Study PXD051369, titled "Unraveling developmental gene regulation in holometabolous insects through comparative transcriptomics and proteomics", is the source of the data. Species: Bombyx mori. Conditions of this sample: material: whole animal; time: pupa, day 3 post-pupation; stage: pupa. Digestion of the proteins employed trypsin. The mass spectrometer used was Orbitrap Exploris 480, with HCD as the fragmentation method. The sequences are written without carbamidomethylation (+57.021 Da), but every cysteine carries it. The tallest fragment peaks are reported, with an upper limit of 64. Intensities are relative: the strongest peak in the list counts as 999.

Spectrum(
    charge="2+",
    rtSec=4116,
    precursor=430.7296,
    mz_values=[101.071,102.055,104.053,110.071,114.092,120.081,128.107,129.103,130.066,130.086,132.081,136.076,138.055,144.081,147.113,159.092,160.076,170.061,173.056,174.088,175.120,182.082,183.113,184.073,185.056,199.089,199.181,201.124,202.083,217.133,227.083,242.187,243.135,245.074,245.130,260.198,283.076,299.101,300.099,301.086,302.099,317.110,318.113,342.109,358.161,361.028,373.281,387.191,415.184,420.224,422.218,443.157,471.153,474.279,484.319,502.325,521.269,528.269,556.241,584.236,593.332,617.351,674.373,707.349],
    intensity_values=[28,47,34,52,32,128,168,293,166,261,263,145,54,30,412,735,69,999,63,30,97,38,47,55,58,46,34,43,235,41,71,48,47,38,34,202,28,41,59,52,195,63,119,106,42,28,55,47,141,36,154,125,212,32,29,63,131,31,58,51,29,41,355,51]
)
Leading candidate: WGDELLK (0.99)
Chemical formula: C40H61N9O12; Intensity explained: 40%; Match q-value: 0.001; Measured neutral mass: 859.445 Da
Annotated peaks: imm. E (102.055) | y1-H2O (129.103) | y1-NH3 (130.086) | y1 (147.113) | imm. W (159.092) | y2-H2O (242.187) | y2 (260.198) | int(GDE) (302.099) | int(DEL) (358.161) | y3 (373.281) | int(GDEL) (415.184) | p-NH3 2+ (422.218) | y4 (502.325) | y5 (617.351) | y6 (674.373)